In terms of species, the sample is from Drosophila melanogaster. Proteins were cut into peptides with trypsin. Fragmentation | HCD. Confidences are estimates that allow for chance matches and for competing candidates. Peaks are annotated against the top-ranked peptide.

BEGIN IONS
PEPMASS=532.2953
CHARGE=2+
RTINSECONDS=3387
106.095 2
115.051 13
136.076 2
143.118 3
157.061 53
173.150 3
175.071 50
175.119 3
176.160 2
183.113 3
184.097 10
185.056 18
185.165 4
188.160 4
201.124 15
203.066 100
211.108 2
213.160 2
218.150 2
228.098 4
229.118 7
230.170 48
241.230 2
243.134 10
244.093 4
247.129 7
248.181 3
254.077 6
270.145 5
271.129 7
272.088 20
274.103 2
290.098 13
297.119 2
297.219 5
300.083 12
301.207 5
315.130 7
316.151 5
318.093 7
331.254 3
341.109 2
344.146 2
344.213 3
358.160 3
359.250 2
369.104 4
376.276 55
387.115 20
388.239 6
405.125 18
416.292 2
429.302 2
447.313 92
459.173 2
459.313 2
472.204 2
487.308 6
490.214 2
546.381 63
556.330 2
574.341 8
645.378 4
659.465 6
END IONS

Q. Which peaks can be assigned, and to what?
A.
* 376.28 = y1
* 447.31 = y2
* 546.38 = y3
* 659.47 = y4
* 203.07 = b2
* 290.10 = b3
* 405.13 = b4
* 359.25 = y1-NH3
* 429.30 = y2-H2O
* 185.06 = b2-H2O
* 272.09 = b3-H2O
* 387.12 = b4-H2O
* 175.07 = a2
* 185.17 = internal IV-CO
* 201.12 = internal DI-CO
* 213.16 = internal IV
* 229.12 = internal DI
* 300.08 = internal DSD-H2O
* 316.15 = internal SDI
* 318.09 = internal DSD
* 230.17 = tag ion

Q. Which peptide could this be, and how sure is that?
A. SDSDIVAK(+229.16), 99%

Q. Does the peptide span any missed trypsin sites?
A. None present.

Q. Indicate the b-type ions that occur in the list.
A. b2, b3 and b4.

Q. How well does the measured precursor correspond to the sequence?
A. Since the calculated m/z is 532.2953, the error works out to 0.0 ppm.

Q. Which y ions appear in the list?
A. y1, y2, y3 and y4.